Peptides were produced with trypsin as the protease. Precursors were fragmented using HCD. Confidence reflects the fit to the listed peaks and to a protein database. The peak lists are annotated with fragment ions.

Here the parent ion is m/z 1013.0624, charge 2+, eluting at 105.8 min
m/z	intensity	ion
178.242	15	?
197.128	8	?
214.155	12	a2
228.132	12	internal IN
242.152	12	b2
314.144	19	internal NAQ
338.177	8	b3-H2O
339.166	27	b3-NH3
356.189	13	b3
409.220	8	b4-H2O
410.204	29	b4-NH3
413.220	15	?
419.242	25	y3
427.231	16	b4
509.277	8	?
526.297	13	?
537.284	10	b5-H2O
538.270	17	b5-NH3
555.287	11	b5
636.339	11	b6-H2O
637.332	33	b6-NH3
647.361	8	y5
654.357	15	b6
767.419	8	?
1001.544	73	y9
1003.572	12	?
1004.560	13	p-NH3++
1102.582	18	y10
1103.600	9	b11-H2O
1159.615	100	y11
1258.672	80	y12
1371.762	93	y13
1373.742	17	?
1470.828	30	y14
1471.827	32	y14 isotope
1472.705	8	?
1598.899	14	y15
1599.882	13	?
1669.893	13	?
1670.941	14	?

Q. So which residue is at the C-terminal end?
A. R, that is, arginine.

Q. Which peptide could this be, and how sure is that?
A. {"QINAQVIVGTPGTVLDLMR": "confident"}

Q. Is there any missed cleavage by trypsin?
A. Missed cleavages: none.

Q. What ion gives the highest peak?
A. The identity of the m/z 1159.615 peak is y11: the last 11 residues (GTPGTVLDLMR), charge 1+.

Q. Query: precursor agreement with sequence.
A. m/z (calc) = 1013.0617; error = +0.7 ppm.

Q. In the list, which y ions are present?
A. y3, y5, y9, y10, y11, y12, y13, y14 and y15.